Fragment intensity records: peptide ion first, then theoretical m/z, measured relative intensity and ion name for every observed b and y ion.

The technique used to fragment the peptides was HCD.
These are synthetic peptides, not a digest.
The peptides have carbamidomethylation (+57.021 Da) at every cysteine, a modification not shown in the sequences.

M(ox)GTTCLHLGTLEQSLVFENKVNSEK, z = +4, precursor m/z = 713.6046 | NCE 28
(1306.70, 7) [y11]; (1193.62, 36) [y10]; (1094.55, 100) [y9]
(1086.57, 13) [y19++]; (1018.04, 24) [y18++]; (961.50, 73) [y17++]
(947.48, 52) [y8]; (932.99, 11) [y16++]; (902.13, 41) [y24+++]
(883.12, 25) [y23+++]; (882.46, 28) [y15++]; (849.44, 48) [y22+++]
(830.41, 10) [b22+++]; (825.92, 36) [y14++]; (818.44, 39) [y7]
(815.75, 15) [y21+++]; (773.36, 20) [b14++]; (762.41, 13) [y20+++]
(761.40, 30) [y13++]; (759.37, 7) [b20+++]; (724.71, 14) [y19+++]
(704.39, 34) [y6]; (697.37, 46) [y12++]; (665.81, 12) [b12++]
(653.85, 15) [y11++]; (597.31, 36) [y10++]; (576.30, 24) [y5]
(547.78, 48) [y9++]; (477.23, 25) [y4]; (474.24, 8) [y8++]
(409.17, 11) [b7++]; (363.19, 17) [y3]; (306.11, 12) [b3]
(276.16, 8) [y2]; (205.06, 66) [b2]; (147.11, 29) [y1]

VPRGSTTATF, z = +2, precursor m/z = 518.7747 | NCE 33
(937.47, 7) [y9]; (871.46, 31) [b9]; (770.42, 100) [b8]
(699.38, 34) [b7]; (598.33, 7) [b6]; (436.24, 6) [b9++]
(353.23, 2) [b3]; (267.13, 66) [y2]; (197.13, 3) [b2]
(166.09, 81) [y1]

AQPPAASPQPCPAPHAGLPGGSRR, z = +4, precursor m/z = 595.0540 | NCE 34
(1104.60, 2) [y11]; (1041.03, 4) [y21++]; (992.50, 4) [y20++]
(956.98, 4) [y19++]; (921.46, 3) [y18++]; (877.95, 12) [y17++]
(870.49, 2) [y9]; (848.43, 1) [b9]; (829.42, 1) [y16++]
(799.45, 2) [y8]; (765.39, 69) [y15++]; (726.70, 19) [y22+++]
(716.86, 8) [y14++]; (694.35, 5) [y21+++]; (636.85, 100) [y13++]
(629.35, 7) [y6]; (623.31, 2) [b7]; (614.64, 1) [y18+++]
(588.32, 6) [y12++]; (585.63, 3) [y17+++]; (552.80, 52) [y11++]
(536.28, 1) [b6]; (532.30, 1) [y5]; (510.60, 10) [y15+++]
(504.28, 6) [y10++]; (478.25, 1) [y14+++]; (435.75, 6) [y9++]
(424.90, 4) [y13+++]; (400.23, 2) [y8++]; (394.21, 1) [b4]
(368.87, 11) [y11+++]; (336.52, 2) [y10+++]; (315.18, 3) [y6++]
(297.16, 1) [b3]; (267.16, 1) [y8+++]; (200.10, 18) [b2]
(175.12, 9) [y1]

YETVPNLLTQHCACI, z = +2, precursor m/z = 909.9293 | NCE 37
(1326.63, 24) [y11]; (1229.58, 3) [y10]; (1115.53, 5) [y9]
(1002.45, 7) [y8]; (889.37, 15) [y7]; (788.32, 1) [y6]
(660.26, 41) [y5]; (523.20, 6) [y4]; (394.16, 46) [b3]
(293.11, 100) [b2]; (292.13, 14) [y2]